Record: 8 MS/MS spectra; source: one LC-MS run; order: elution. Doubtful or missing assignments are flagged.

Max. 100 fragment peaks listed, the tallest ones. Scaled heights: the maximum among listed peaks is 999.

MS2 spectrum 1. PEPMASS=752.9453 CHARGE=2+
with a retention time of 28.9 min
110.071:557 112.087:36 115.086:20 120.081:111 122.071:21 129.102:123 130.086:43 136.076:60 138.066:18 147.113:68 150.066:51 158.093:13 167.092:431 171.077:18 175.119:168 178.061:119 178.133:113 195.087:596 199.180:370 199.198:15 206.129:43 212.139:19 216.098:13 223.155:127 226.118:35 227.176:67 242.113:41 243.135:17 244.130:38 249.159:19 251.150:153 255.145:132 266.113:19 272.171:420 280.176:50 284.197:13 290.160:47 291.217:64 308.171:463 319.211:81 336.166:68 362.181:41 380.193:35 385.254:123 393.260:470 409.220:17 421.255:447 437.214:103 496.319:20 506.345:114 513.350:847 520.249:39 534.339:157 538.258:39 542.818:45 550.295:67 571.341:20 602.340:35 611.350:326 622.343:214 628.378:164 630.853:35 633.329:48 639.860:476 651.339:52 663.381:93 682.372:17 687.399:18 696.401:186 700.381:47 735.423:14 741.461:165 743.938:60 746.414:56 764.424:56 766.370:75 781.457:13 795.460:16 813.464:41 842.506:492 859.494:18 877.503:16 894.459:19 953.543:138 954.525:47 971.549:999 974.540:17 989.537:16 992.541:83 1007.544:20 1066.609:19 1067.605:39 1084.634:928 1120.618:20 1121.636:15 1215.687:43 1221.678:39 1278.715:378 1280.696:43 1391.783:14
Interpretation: IIGHLETIDKIPR (confidence 75%)
Neutral mass: 1503.876 Da
Peak annotations: 110.071 [immonium H], 112.087 [immonium R-17], 158.093 [y1-17], 167.092 [int(GH-28)], 175.119 [y1], 195.087 [int(GH)], 199.180 [a2], 223.155 [int(HL-28)], 227.176 [b2], 243.135 [int(LE)], 244.130 [int(DK)], 251.150 [int(HL)], 255.145 [y2-17], 272.171 [y2], 284.197 [b3], 308.171 [int(IGH)], 362.181 [int(HLE-18)], 380.193 [int(HLE)], 385.254 [y3], 393.260 [a4], 421.255 [b4], 437.214 [int(GHLE)], 496.319 [y4-17], 506.345 [a5], 513.350 [y4], 534.339 [b5], 542.818 [y9^2], 602.340 [y10-18^2], 611.350 [y10^2], 628.378 [y5], 630.853 [y11-18^2], 639.860 [y11^2], 663.381 [b6], 687.399 [y12-18^2], 696.401 [y12^2], 741.461 [y6], 743.938 [parent-18^2], 746.414 [b7-18], 764.424 [b7], 842.506 [y7], 859.494 [b8-18], 953.543 [y8-18], 954.525 [y8-17], 971.549 [y8], 992.541 [b9], 1067.605 [y9-17], 1084.634 [y9], 1278.715 [y11]

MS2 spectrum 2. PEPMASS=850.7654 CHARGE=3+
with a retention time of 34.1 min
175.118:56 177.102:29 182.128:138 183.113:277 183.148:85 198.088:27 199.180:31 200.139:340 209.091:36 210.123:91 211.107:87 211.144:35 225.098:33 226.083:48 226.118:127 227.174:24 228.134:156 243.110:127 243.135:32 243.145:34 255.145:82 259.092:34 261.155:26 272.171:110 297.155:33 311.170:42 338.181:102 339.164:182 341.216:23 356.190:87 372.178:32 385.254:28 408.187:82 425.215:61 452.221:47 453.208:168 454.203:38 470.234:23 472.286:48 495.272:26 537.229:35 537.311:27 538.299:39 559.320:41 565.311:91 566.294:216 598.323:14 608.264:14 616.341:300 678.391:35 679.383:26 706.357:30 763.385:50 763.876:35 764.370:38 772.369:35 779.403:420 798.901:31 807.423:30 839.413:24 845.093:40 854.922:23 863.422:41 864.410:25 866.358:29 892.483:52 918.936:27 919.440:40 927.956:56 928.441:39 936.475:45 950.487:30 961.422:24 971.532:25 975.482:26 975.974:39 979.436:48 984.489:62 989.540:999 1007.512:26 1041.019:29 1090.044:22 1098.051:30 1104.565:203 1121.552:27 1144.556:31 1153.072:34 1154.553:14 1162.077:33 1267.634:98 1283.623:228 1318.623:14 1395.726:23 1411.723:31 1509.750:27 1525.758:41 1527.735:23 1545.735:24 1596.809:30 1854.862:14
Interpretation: unidentified
Neutral mass: 2549.274 Da

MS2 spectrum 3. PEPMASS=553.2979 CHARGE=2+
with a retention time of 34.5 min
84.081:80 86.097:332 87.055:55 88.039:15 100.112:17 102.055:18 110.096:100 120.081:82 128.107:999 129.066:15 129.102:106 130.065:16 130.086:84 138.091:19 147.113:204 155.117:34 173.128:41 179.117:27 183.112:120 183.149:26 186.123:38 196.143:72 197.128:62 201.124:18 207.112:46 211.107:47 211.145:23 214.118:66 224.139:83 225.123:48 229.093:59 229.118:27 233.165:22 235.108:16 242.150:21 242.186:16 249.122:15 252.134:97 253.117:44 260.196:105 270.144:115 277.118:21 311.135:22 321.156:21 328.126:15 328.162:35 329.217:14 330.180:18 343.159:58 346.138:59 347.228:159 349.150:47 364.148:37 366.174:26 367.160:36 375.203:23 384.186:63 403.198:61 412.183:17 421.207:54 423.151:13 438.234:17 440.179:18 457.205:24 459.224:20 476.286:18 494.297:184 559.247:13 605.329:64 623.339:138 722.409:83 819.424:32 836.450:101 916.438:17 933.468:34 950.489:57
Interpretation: [+42.0106]-LNNVEFSLK (confidence 80%)
Neutral mass: 1104.581 Da
Peak annotations: 84.081 [immonium K-17], 86.097 [immonium L/I], 87.055 [immonium N], 102.055 [immonium E], 120.081 [immonium F], 128.107 [a1], 129.102 [y1-18], 130.086 [y1-17], 147.113 [y1], 173.128 [int(SL-28)], 183.112 [int(SL-18)], 186.123 [int(NV-28)], 201.124 [int(SL)], 207.112 [int(FS-28)], 211.107 [int(VE-18)], 214.118 [int(NV)], 229.093 [int(NN)], 229.118 [int(VE)], 235.108 [int(FS)], 242.150 [a2], 242.186 [y2-18], 249.122 [int(EF-28)], 252.134 [b2-18], 253.117 [b2-17], 260.196 [y2], 270.144 [b2], 277.118 [int(EF)], 328.162 [int(NNV)], 329.217 [y3-18], 343.159 [int(NVE)], 346.138 [int(EFS-18)], 347.228 [y3], 364.148 [int(EFS)], 366.174 [b3-18], 367.160 [b3-17], 384.186 [b3], 457.205 [int(NNVE)], 476.286 [y4-18], 494.297 [y4], 605.329 [y5-18], 623.339 [y5], 722.409 [y6], 819.424 [y7-17], 836.450 [y7], 933.468 [y8-17], 950.489 [y8]

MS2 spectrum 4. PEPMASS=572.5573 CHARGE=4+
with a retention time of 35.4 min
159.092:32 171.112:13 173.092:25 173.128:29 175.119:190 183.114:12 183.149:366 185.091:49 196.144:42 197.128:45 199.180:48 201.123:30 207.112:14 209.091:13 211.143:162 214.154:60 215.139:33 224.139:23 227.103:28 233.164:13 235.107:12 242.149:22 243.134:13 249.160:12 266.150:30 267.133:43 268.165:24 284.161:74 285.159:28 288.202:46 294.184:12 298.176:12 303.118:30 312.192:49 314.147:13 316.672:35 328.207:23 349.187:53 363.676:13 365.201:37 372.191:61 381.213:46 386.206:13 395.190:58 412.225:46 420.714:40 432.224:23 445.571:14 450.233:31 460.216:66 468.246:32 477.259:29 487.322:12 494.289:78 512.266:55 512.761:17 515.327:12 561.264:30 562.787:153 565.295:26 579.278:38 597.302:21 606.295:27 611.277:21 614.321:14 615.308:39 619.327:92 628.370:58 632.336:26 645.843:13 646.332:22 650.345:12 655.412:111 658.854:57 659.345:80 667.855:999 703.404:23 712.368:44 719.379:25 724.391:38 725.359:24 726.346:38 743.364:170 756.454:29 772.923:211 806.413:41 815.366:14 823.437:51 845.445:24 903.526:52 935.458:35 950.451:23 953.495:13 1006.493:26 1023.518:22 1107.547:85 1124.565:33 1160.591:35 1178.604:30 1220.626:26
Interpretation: [+26.0157]-EKPSFQPLPLTAESLEYRR (confidence 85%)
Calculated mass: 2286.2008 Da
From protein: Protein SSD1 (SSD1, P24276)
Neutral mass: 2286.200 Da
Peak annotations: 173.092 [int(TA)], 173.128 [int(SL-28)], 175.119 [y1], 183.114 [int(SL-18)], 183.149 [int(PL-28)], 185.091 [int(PS)], 197.128 [int(LT-18)], 201.123 [int(SL)], 207.112 [int(SF-28)], 211.143 [int(PL)], 215.139 [int(LT)], 235.107 [int(SF)], 243.134 [int(LE)], 266.150 [b2-18], 267.133 [b2-17], 284.161 [b2], 312.192 [int(PLT)], 363.676 [b6-17^2], 372.191 [b6^2], 381.213 [b3], 412.225 [y6^2], 420.714 [b7^2], 445.571 [y11^3], 450.233 [b4-18], 460.216 [int(PSFQ)], 468.246 [b4], 477.259 [b8^2], 494.289 [y3], 512.266 [y8^2], 562.787 [y9^2], 597.302 [b5-18], 606.295 [y4-17], 615.308 [b5], 619.327 [y10^2], 658.854 [y11-18^2], 659.345 [y11-17^2], 667.855 [y11^2], 719.379 [y5-17], 724.391 [y12^2], 725.359 [b6-18], 726.346 [b6-17], 743.364 [b6], 772.923 [y13^2], 806.413 [y6-17], 823.437 [y6], 935.458 [y7-17], 953.495 [b8], 1006.493 [y8-17], 1023.518 [y8], 1107.547 [y9-17], 1124.565 [y9], 1220.626 [y10-17]

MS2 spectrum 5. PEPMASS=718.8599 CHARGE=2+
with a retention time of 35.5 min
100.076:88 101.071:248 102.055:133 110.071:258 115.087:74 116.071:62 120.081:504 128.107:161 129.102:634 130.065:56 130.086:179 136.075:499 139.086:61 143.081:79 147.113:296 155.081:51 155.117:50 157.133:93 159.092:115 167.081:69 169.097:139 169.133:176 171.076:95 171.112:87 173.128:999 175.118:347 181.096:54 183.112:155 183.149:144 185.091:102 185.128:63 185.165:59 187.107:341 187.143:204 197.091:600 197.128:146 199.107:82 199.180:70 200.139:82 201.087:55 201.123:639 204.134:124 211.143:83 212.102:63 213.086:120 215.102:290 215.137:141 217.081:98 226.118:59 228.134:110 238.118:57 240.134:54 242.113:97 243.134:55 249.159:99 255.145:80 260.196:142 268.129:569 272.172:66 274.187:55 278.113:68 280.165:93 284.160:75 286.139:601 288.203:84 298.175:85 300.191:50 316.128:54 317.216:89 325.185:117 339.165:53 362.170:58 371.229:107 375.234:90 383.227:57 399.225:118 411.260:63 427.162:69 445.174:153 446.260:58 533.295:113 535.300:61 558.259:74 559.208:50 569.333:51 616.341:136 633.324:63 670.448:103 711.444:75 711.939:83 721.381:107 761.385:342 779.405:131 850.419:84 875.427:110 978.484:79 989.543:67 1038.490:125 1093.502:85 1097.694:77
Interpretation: [+26.0157]-STAIYNPMSEIGK (confidence 90%)
Calculated mass: 1435.7017 Da
From protein: Histone-lysine N-methyltransferase, H3 lysine-79 specific (DOT1, Q04089)
Neutral mass: 1435.705 Da
Peak annotations: 102.055 [immonium E], 129.102 [y1-18], 130.086 [y1-17], 136.075 [immonium Y], 147.113 [y1], 187.107 [a2], 197.091 [b2-18], 204.134 [y2], 215.102 [b2], 268.129 [b3-18], 286.139 [b3], 300.191 [y3-17], 317.216 [y3], 371.229 [a4], 399.225 [b4], 445.174 [int(PMSE)], 446.260 [y4], 533.295 [y5], 558.259 [int(PMSEI)], 761.385 [y7], 875.427 [y8], 1038.490 [y9]

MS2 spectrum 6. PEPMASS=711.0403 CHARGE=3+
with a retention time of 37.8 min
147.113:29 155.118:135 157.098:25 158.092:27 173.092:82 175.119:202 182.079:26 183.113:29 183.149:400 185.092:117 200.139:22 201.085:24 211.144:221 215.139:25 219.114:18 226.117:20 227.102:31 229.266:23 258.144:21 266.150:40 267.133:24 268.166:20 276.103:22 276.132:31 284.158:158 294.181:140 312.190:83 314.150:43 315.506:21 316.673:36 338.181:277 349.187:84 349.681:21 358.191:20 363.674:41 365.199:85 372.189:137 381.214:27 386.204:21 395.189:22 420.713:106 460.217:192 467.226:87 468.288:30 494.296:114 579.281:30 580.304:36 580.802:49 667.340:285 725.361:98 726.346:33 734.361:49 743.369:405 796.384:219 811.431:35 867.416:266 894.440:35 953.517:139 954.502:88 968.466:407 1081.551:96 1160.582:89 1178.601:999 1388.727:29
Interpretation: [+26.0157]-EKPSFQPLPLTAESLEYR (confidence 90%)
Calculated mass: 2130.0997 Da
From protein: Protein SSD1 (SSD1, P24276)
Neutral mass: 2130.099 Da
Peak annotations: 157.098 [int(PS-28)], 158.092 [y1-17], 173.092 [int(TA)], 175.119 [y1], 183.149 [int(PL-28)], 185.092 [int(PS)], 201.085 [int(AE)], 211.144 [int(PL)], 215.139 [int(LT)], 226.117 [b4-17^2], 266.150 [b2-18], 267.133 [b2-17], 276.132 [int(FQ)], 284.158 [b2], 294.181 [int(PLT-18)], 312.190 [int(PLT)], 338.181 [y2], 363.674 [b6-17^2], 372.189 [b6^2], 381.214 [b3], 420.713 [b7^2], 460.217 [int(PSFQ)], 467.226 [y3], 580.304 [y4], 580.802 [y10-18^2], 667.340 [y5], 725.361 [b6-18], 726.346 [b6-17], 743.369 [b6], 796.384 [y6], 867.416 [y7], 953.517 [b8], 968.466 [y8], 1081.551 [y9], 1160.582 [y10-18], 1178.601 [y10], 1388.727 [y12]

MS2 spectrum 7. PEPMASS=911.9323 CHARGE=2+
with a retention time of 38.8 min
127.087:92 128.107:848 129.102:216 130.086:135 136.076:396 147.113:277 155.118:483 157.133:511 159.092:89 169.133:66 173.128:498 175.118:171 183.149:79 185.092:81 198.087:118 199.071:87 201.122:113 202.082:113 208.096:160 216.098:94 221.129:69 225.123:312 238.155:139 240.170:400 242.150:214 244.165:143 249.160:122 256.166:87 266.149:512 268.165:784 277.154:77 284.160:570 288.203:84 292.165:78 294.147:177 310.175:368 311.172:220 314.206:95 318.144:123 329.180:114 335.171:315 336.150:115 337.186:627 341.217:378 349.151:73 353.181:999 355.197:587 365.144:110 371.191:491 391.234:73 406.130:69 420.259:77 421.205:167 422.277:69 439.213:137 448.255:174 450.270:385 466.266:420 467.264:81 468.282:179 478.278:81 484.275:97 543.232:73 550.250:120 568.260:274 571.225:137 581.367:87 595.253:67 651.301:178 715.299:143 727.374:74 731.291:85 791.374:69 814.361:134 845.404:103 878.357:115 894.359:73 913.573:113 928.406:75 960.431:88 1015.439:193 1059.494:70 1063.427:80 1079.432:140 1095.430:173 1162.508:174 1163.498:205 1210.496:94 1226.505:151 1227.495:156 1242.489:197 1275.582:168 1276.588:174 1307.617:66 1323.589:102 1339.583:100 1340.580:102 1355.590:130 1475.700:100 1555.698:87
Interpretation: [+42.0106]-LQSILFSNYM[+15.9949]EEYK (confidence 90%)
Calculated mass: 1821.8495 Da
From protein: Histone-lysine N-methyltransferase, H3 lysine-79 specific (DOT1, Q04089)
Neutral mass: 1821.850 Da
Peak annotations: 128.107 [a1], 129.102 [y1-18], 130.086 [y1-17], 136.076 [immonium Y], 147.113 [y1], 256.166 [a2], 266.149 [b2-18], 284.160 [b2], 292.165 [y2-18], 310.175 [y2], 311.172 [int(QSI-18)], 314.206 [int(SIL)], 329.180 [int(QSI)], 349.151 [int(FSN)], 353.181 [b3-18], 365.144 [int(SNY)], 371.191 [b3], 421.205 [y3-18], 439.213 [y3], 466.266 [b4-18], 484.275 [b4], 550.250 [y4-18], 568.260 [y4], 651.301 [y5-64], 715.299 [y5], 814.361 [y6-64], 878.357 [y6], 928.406 [y7-64], 1015.439 [y8-64], 1079.432 [y8], 1162.508 [y9-64], 1226.505 [y9], 1275.582 [y10-64], 1276.588 [y10-64 iso1], 1339.583 [y10], 1340.580 [y10 iso1], 1475.700 [y12-64]

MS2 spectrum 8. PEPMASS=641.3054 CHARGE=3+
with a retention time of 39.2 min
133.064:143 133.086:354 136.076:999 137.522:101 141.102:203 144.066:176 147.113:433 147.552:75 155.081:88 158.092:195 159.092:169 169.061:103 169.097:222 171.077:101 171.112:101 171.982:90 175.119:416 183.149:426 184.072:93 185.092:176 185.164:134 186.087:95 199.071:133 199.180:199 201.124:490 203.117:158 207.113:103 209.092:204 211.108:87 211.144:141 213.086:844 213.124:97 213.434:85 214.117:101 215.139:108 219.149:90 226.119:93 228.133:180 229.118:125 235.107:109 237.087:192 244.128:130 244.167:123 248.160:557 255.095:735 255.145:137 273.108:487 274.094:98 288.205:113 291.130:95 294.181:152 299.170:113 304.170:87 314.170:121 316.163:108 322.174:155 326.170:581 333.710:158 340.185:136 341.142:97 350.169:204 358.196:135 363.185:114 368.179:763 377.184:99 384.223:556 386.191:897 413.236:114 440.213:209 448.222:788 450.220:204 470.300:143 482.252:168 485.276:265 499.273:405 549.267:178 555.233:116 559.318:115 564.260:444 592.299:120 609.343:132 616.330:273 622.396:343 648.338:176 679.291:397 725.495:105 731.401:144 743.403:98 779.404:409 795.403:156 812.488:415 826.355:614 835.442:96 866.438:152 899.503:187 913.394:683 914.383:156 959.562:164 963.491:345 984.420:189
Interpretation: [+42.0106]-ETILPDLNASFDNSDTK (confidence 90%)
Calculated mass: 1920.8953 Da
From protein: Histone-lysine N-methyltransferase, H3 lysine-79 specific (DOT1, Q04089)
Neutral mass: 1920.894 Da
Peak annotations: 144.066 [a1], 147.113 [y1], 248.160 [y2], 255.095 [b2-18], 273.108 [b2], 299.170 [int(LNA)], 326.170 [int(LPD)], 358.196 [a3], 363.185 [y3], 368.179 [b3-18], 386.191 [b3], 440.213 [int(PDLN)], 450.220 [y4], 499.273 [b4], 564.260 [y5], 679.291 [y6], 826.355 [y7], 913.394 [y8], 984.420 [y9]

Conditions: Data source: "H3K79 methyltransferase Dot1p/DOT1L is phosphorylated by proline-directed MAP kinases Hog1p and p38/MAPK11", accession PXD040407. The analysed material came from Saccharomyces cerevisiae. Peptides analysed by nano-LC-MS/MS with HCD on an Orbitrap (Q Exactive). For digestion, trypsin was used. Mass spectrometer: Q Exactive HF.